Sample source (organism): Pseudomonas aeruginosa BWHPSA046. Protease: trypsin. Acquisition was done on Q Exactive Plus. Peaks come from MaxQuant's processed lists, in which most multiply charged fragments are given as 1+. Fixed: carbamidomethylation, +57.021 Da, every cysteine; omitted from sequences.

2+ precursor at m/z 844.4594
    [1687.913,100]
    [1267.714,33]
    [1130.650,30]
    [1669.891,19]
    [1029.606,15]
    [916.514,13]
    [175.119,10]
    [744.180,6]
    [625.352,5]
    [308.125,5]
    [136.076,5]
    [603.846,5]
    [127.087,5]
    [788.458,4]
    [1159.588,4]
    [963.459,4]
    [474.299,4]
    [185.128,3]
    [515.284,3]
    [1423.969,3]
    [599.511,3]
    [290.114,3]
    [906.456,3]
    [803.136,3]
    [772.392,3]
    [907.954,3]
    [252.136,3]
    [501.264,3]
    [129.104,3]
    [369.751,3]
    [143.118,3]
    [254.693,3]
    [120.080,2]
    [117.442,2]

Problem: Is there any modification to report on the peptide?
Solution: Modifications to report: none.

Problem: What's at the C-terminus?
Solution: R, arginine.

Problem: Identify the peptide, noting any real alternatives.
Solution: GYSIHTLQTNVLSVR
Probability correct: 99%

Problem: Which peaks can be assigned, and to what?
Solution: 136.076 = imm Y | 175.119 = y1+ | 290.114 = b3-H2O+ | 308.125 = b3+ | 474.299 = y4+ | 501.264 = b9++ | 625.352 = y11-H2O++ | 772.392 = b7+ | 788.458 = y7+ | 916.514 = y8+ | 1029.606 = y9+ | 1130.650 = y10+ | 1267.714 = y11+ | 1687.913 = parent+

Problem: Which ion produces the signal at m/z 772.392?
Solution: The identity of the m/z 772.392 peak is b7+: the first 7 residues (GYSIHTL), charge 1+.

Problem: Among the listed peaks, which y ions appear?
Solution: y1, y4, y7, y8, y9, y10 and y11.

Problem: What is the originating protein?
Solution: NAD-specific glutamate dehydrogenase (gdhB, Q9HZE0), residues 118 to 132.